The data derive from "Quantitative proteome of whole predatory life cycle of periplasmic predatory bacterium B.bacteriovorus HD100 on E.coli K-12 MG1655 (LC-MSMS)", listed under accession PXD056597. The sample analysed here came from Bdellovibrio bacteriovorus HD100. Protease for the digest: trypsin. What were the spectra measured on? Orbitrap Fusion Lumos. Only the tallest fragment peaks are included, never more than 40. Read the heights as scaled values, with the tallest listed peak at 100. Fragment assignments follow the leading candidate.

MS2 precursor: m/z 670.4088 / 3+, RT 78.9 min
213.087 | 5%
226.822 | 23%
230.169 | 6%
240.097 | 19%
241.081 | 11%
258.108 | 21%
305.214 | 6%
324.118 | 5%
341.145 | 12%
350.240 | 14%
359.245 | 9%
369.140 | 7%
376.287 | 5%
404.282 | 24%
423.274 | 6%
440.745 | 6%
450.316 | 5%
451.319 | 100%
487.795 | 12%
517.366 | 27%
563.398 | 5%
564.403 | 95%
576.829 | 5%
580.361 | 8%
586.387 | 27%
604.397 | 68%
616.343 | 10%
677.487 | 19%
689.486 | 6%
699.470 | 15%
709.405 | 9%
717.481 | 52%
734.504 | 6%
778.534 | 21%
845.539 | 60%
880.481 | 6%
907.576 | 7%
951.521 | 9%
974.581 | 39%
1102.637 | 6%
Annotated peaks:
451.319: y1+
564.403: y2+
677.487: y3+
778.534: y4+
907.576: y5+
404.282: b1+
517.366: b2+
604.397: b3+
717.481: b4+
845.539: b5+
974.581: b6+
1102.637: b7+
586.387: b3-H2O+
699.470: b4-H2O+
376.287: a1+
689.486: a4+
240.097: int QE-H2O
258.108: int QE
305.214: cleaved tag
Proposed peptide: (tmtpro)-VLSLQEQETLIK(tmtpro), firm, 99%
PTMs: a TMTpro tag on the N-terminus and a TMTpro tag on K12
Molecular formula: C78[13C]14H159N17[15N]4O27
Theoretical neutral mass: 2008.2065 Da
Cleavages seen: 11 of 11
Protein: RNA polymerase sigma factor SigA (rpoD, Q6MR57)
Location: 16-27
Taxon: Bdellovibrio bacteriovorus
Order taken from the database: none